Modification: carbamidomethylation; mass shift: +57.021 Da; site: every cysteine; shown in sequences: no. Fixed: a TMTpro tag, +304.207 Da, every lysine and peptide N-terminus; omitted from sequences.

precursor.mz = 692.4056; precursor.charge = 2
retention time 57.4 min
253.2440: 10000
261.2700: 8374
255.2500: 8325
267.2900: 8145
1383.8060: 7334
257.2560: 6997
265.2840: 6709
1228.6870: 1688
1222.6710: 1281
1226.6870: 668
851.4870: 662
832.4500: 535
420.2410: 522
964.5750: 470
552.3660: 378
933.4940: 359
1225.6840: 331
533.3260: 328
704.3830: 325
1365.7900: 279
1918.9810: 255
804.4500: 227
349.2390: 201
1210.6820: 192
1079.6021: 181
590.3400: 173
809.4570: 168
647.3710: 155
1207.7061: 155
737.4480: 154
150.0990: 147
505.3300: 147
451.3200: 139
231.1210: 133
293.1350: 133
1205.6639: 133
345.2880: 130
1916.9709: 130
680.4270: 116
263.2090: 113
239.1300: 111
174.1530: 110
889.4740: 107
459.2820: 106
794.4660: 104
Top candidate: DIGGGQTK - 90%
Chemical formula: C47[13C]14H104N12[15N]4O19
Calculated monoisotopic mass: 1382.8015 Da
Mass error: -3.5 ppm
Explained intensity: 18%
Bonds covered: 7 of 7
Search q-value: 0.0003
Observed mass: 1382.797 Da
Residues the ladder does not order: none
What each peak is: {"420.2410": "b1", "451.3200": "y1", "505.3300": "a2", "533.3260": "b2", "552.3660": "y2", "590.3400": "b3", "647.3710": "b4", "680.4270": "y3", "704.3830": "b5", "737.4480": "y4", "794.4660": "y5", "804.4500": "a6", "832.4500": "b6", "851.4870": "y6", "933.4940": "b7", "964.5750": "y7", "1383.8060": "p"}

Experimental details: The sample was sourced from Cricetulus griseus. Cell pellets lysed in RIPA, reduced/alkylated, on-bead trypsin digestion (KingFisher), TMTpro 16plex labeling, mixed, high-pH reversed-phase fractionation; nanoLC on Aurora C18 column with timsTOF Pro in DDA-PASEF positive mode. Conditions of this sample: run type: fraction series; strain: CHO-K1 GS; material: cells; extract: tryptic peptides, high pH reversed-phase fraction; fraction: fraction 3. Peptides were produced with trypsin as the protease. The peptides were measured on timsTOF Pro.